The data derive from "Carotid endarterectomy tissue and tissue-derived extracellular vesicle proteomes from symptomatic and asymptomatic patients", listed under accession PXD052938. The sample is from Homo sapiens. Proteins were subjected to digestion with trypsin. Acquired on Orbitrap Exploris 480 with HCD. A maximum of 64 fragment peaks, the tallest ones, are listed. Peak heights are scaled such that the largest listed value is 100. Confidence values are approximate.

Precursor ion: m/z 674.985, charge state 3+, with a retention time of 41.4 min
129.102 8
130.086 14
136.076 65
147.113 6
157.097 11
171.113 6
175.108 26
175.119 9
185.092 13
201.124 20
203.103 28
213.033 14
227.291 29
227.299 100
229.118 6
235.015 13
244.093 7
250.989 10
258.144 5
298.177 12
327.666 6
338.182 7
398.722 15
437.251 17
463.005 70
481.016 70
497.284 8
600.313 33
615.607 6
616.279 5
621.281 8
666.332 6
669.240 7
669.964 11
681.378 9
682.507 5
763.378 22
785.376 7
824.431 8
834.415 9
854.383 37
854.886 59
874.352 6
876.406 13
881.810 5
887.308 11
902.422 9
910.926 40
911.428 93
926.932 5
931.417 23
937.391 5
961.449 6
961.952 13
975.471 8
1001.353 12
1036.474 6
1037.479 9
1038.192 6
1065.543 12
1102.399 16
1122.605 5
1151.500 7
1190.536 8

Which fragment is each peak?
136.076 = immonium Y, 854.886 = y14 2+ 13C, 910.926 = y15 2+, 854.383 = y14 2+, 600.313 = y4, 203.103 = b2, 175.108 = a2, 763.378 = y5, 437.251 = y3, 961.952 = y16 2+ 13C, 185.092 = b2-H2O, 298.177 = b3-H2O, 834.415 = y6, 175.119 = y1, 338.182 = y2, 1151.500 = y9, 1036.474 = y8, 961.449 = y16 2+

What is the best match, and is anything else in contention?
{"TTIGDREVDSDAYYVYR": "99%"}

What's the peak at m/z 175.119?
It is y1 at m/z 175.119: the last residue (R), charge 1+.

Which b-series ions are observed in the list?
b2.